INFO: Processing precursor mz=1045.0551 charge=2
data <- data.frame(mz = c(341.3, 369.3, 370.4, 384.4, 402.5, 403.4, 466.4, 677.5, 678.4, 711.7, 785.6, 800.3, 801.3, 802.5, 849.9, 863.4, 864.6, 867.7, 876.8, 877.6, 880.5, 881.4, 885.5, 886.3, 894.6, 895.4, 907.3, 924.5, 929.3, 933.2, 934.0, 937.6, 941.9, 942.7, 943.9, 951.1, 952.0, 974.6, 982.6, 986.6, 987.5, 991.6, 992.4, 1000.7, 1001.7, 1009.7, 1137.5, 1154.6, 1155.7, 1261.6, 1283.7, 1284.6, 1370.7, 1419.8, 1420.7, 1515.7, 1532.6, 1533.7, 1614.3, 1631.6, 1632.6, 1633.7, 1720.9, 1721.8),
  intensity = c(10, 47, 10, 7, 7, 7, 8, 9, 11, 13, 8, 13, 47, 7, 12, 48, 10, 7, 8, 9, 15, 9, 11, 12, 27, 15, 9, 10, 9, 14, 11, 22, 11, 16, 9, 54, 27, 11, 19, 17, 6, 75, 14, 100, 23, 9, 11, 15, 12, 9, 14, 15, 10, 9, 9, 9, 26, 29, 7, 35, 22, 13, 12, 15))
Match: RVLPPNWKYESSTASALVA 0.99
Mods: none; Matched intensity: 46%; Backbone bonds with an ion: 11 of 18; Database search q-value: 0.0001; Measured neutral mass: 2088.096 Da; Order taken from the database: R1-L3, P5-N6, S12-A16
Peak labels: 1720.9 = y16+ | 369.3 = b3+ +RVL | 466.4 = b4+ +P | 677.5 = b6+ +PN | 863.4 = b7+ +W | 991.6 = b8+ +K | 1154.6 = b9+ +Y | 1283.7 = b10+ +E | 1370.7 = b11+ +S | 894.6 = b16++ | 951.1 = b17++ +L | 1000.7 = b18++ +V | 974.6 = b8-NH3+ | 1137.5 = b9-NH3+ | 341.3 = a3+ | 370.4 = b3+ 13C | 864.6 = b7+ 13C | 992.4 = b8+ 13C | 1155.7 = b9+ 13C | 1721.8 = y16+ 13C

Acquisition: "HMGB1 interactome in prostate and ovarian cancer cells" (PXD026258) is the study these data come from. Sample: Homo sapiens. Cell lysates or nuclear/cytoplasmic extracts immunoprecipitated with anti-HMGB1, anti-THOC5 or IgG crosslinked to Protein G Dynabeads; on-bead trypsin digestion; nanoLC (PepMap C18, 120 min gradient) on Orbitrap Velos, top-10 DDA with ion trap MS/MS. Recorded for this sample: material: cancer cells. The protease used was trypsin. Data were collected with CID fragmentation on LTQ Orbitrap Velos. Fragments were measured at unit resolution, so match them within 0.5 m/z.